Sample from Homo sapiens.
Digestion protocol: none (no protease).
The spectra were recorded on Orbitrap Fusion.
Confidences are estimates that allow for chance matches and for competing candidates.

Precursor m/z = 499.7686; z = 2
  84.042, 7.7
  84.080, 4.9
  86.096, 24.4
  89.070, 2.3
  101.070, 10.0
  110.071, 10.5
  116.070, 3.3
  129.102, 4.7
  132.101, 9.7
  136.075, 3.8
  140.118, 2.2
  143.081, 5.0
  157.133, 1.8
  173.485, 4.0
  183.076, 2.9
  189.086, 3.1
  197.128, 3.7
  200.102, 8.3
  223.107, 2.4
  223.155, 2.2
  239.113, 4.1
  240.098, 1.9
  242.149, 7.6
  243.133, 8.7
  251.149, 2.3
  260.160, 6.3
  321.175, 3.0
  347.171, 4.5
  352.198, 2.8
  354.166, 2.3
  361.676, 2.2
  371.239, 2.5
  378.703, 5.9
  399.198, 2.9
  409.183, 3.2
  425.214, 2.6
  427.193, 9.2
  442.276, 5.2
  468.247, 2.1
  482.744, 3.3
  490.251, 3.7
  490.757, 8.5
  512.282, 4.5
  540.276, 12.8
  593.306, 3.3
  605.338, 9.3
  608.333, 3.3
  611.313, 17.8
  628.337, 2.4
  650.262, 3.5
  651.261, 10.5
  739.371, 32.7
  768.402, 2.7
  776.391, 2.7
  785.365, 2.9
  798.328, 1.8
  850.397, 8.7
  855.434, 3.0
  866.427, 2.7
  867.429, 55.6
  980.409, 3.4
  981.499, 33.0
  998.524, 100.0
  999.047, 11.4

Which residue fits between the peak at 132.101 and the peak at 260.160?
Peak-to-peak difference 128.059; matches glutamine (Q), residue mass 128.059.

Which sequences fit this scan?
STTHLAQQL
Posterior probability: 0.99

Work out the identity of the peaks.
  86.096 immonium L/I
  101.070 immonium Q
  110.071 immonium H
  132.101 y1
  189.086 b2
  200.102 internal AQ
  223.155 internal HL-CO
  239.113 internal TH
  242.149 y2-H2O
  243.133 y2-NH3
  251.149 internal HL
  260.160 y2
  352.198 internal THL
  361.676 b7-NH3++
  399.198 a4
  409.183 b4-H2O
  425.214 b8-H2O++
  427.193 b4
  490.757 precursor-H2O++
  512.282 a5
  540.276 b5
  593.306 b6-H2O
  611.313 b6
  739.371 b7
  850.397 b8-NH3
  867.429 b8
  998.524 precursor

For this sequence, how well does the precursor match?
Calculated m/z 499.7669 implies an error of +3.4 ppm.

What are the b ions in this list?
b2, b4, b5, b6, b7 and b8.